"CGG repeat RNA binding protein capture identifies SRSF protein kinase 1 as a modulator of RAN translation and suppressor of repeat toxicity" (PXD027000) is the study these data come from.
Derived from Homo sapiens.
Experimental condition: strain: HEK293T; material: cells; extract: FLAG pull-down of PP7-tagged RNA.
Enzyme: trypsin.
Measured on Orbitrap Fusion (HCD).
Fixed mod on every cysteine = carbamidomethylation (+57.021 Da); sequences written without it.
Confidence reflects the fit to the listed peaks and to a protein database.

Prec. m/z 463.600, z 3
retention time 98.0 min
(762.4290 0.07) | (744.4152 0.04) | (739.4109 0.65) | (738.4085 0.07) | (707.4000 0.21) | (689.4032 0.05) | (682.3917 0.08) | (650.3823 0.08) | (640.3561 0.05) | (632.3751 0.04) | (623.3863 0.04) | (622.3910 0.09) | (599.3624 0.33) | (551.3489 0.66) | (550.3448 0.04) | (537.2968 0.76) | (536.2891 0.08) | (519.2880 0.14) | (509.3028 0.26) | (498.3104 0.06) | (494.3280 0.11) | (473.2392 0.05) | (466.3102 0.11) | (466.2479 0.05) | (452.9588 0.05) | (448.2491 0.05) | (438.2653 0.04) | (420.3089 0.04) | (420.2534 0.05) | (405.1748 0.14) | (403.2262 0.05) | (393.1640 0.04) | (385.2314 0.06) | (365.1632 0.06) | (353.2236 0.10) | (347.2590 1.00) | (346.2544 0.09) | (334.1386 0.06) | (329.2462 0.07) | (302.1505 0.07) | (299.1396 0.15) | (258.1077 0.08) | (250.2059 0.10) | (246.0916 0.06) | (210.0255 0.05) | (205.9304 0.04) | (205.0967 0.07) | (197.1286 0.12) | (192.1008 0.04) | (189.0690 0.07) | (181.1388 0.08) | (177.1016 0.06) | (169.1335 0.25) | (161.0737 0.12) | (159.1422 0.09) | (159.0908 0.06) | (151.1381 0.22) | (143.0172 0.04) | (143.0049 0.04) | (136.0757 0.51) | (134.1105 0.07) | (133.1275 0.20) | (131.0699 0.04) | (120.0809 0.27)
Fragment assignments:
y3: 347.2590
b5: 537.2968
y5: 551.3489
y7: 739.4109
imm(F): 120.0809
a5: 509.3028
PV-CO internal: 169.1335
y1: 151.1381
b7: 707.4000
y1-H2O: 133.1275
FGEA internal: 405.1748
b5-H2O: 519.2880
PV internal: 197.1286
GM-CO internal: 161.0737
y4: 494.3280
y2: 250.2059
y6: 682.3917
b6: 650.3823
GEA internal: 258.1077
y1-NH3: 134.1105
FG internal: 205.0967
IGM internal: 302.1505
y3-H2O: 329.2462
GM internal: 189.0690
GMG internal: 246.0916
FG-CO internal: 177.1016
FGE internal: 334.1386
b4-H2O: 448.2491
b6-H2O: 632.3751
Possible sequences:
1. K(+4)FGEAIGMGFPVK(+4) [almost certain, 99%]
PTMs: a SILAC label on K1 and a SILAC label on K13; Molecular formula: C65H93[2H]8N15O16S; Theoretical neutral mass: 1387.7774 Da; Matched intensity: 68%; Backbone bonds with an ion: 8 of 12; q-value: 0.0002; Protein match: General transcription factor II-I (GTF2I, P78347); Protein's organism: Homo sapiens